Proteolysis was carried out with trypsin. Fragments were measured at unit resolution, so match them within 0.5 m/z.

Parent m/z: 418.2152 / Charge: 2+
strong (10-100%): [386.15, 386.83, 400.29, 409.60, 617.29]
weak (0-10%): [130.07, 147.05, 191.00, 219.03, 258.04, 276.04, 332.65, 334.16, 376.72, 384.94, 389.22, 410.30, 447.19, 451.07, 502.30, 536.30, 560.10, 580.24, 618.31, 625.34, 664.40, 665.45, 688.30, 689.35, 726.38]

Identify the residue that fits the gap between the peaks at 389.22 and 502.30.
A residue mass of 113.08, that of leucine or isoleucine (L/I), matches the observed gap of 113.08.

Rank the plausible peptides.
* M(ox)ADILEK (prob. 99%)

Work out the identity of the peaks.
617.29  y_5+
689.35  b_6+
389.22  y_3+
276.04  y_2+
688.30  y_6+
147.05  y_1+
618.31  y_5+ 13C
219.03  b_2+
502.30  y_4+
191.00  a_2+
447.19  b_4+
560.10  b_5+

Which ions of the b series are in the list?
b2, b4, b5 and b6.

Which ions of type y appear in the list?
y1, y2, y3, y4, y5 and y6.

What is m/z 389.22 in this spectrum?
The identity of the m/z 389.22 peak is y_3+: the last 3 residues (LEK), charge 1+.